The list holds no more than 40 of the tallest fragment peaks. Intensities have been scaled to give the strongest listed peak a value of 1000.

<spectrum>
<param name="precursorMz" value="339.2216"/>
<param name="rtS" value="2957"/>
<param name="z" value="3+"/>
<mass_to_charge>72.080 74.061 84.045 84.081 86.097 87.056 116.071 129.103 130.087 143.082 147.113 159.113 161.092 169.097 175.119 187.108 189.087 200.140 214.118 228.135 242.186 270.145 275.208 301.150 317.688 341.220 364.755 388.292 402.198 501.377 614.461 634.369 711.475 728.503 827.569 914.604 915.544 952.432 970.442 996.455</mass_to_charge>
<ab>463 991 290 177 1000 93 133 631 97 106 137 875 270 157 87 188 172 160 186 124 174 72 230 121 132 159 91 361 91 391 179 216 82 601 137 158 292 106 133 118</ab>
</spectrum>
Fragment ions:
- 147.113: y1 +K
- 74.061: y1²⁺
- 275.208: y2 +K
- 388.292: y3 +L
- 501.377: y4 +L
- 614.461: y5 +I
- 728.503: y6 +N
- 364.755: y6²⁺
- 827.569: y7 +V
- 914.604: y8 +S
- 189.087: b2 +TS
- 402.198: b4 +VN
- 129.103: y1-H2O
- 130.087: y1-NH3
- 711.475: y6-NH3
- 270.145: b3-H2O
- 161.092: a2
- 159.113: SV-CO internal
- 169.097: SV-H2O internal
- 187.108: SV internal
- 200.140: NI-CO internal
- 214.118: VN internal
- 228.135: NI internal
- 242.186: LK internal
- 301.150: SVN internal
- 341.220: NIL internal
- 72.080: imm V
- 84.081: imm K-NH3
- 86.097: imm L/I
- 87.056: imm N
Assignment: TSVNILLKK
ID confidence: confident, 99%
Modified residues: none; Elemental formula: C46H86N12O13; Calculated mass: 1014.6437 Da; Error: -0.7 ppm; Order taken from the database: none

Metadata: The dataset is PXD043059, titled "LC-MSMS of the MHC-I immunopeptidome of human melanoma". Taxonomy: Homo sapiens. Sample conditions: extract: MHC class I immunoprecipitated peptides. No digest: the peptides were measured without adding a protease. Tandem mass spectra were obtained on orbitrap.